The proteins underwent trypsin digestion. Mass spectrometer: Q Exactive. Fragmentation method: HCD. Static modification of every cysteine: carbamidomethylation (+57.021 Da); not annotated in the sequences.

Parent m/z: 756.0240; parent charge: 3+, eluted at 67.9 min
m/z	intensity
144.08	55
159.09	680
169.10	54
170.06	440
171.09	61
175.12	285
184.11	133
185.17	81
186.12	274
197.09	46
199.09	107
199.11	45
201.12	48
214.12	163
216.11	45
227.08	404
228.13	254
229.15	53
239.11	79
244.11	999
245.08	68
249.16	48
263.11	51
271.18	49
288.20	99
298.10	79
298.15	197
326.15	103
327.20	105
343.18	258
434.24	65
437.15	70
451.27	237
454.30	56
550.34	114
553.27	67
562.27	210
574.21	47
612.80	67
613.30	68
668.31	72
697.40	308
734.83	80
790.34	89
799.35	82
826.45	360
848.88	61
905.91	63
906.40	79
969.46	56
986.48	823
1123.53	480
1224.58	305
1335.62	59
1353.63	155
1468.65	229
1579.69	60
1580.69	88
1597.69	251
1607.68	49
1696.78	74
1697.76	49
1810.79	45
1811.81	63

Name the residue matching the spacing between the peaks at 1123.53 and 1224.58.
The step is 101.05; threonine (T) has residue mass 101.05 and matches it.

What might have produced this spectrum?
WGVINVEDETHCEFVYLR - firm

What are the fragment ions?
y1 at 175.12, y2 at 288.20, y3 at 451.27, y4 at 550.34, y5 at 697.40, y6 at 826.45, y7 at 986.48, y8 at 1123.53, y8^2 at 562.27, y9 at 1224.58, y9^2 at 612.80, y10 at 1353.63, y11 at 1468.65, y11^2 at 734.83, y12 at 1597.69, y12^2 at 799.35, y13^2 at 848.88, y14^2 at 905.91, b2 at 244.11, b3 at 343.18, y2-NH3 at 271.18, y3-NH3 at 434.24, y7-NH3 at 969.46, y10-H2O at 1335.62, y10-H2O^2 at 668.31, y12-H2O at 1579.69, y12-H2O^2 at 790.34, b5-NH3 at 553.27, a2 at 216.11, internal NV-CO at 186.12, internal NV at 214.12, internal IN at 228.13, internal TH at 239.11, internal ED at 245.08, internal HC at 298.10, internal VIN at 327.20, internal CEF at 437.15, internal HCEF at 574.21, immonium W at 159.09, y9^2 M+1 at 613.30, y12-H2O M+1 at 1580.69

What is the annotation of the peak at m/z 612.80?
The ion y9^2 gives the peak at m/z 612.80; it corresponds to the last 9 residues (THCEFVYLR), charge 2+.

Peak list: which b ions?
b2 and b3.

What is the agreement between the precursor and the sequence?
Compared with the calculated m/z (756.0248), the error amounts to -1.0 ppm.

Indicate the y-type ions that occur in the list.
y1, y2, y3, y4, y5, y6, y7, y8, y9, y10, y11, y12, y13 and y14.